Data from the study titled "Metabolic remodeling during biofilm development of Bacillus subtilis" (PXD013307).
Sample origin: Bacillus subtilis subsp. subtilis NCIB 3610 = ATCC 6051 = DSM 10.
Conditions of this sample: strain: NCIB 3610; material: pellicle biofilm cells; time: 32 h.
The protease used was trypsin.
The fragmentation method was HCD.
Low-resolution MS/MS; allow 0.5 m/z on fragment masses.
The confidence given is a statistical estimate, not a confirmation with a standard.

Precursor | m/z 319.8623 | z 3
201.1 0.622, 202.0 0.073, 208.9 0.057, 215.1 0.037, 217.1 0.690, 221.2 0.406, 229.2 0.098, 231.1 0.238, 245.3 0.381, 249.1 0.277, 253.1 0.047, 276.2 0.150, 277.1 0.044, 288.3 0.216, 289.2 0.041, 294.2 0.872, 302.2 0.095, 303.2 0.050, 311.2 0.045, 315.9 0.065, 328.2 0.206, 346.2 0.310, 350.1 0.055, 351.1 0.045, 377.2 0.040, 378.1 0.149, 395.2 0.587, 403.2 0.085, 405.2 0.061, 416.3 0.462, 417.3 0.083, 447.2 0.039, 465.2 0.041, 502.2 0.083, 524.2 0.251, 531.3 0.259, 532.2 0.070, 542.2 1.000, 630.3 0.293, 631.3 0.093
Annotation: b2 at 215.1 | b3 at 328.2 | y3 at 416.3 | y3 isotope at 417.3 | b5-H2O at 524.2 | y4 at 531.3 | y4 isotope at 532.2 | b5 at 542.2 | y5 at 630.3 | y5 isotope at 631.3
Plausible peptides:
  VDIVDLRK: 0.95
Modified residues: none | Calculated mass: 956.5655 Da | Mass error: -0.4 ppm | Matched intensity: 32% | Bond coverage: 4 of 7 | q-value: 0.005 | Protein: Phosphate import ATP-binding protein PstB 1 (pstB1, P46342) | Residues: 87-94 | Species: Bacillus subtilis | Order not fixed by the main ion series: V1-D2, L6-K8